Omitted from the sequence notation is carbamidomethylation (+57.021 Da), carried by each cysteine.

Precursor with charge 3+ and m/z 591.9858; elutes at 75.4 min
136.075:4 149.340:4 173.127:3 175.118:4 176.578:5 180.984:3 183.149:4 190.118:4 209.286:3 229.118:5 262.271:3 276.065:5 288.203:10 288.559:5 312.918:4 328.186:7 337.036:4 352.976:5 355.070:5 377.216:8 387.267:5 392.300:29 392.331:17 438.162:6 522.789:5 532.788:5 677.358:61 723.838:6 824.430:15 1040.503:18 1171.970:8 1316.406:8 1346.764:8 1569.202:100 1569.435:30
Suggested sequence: IDVVPPISEFPYELR (almost certain, 99%)
Molecular formula: C84H128N18O24 | Theoretical neutral mass: 1772.9349 Da | Bonds covered: 7 of 14 | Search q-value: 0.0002 | Order taken from the database: I1-D2, V4-I7, S8-E9, P11-E13
Peak identities: y5 677.36, y8 1040.50, y6 824.43, y2 288.20, b3 328.19, b2 229.12, imm(Y) 136.08, y1 175.12

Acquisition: The sample was taken from Schistosoma mansoni. Sample conditions: material: esophageal fragment of adult worm; time: adult, 45 days after mouse infection. The sample was digested using trypsin. These spectra were measured on Q Exactive HF.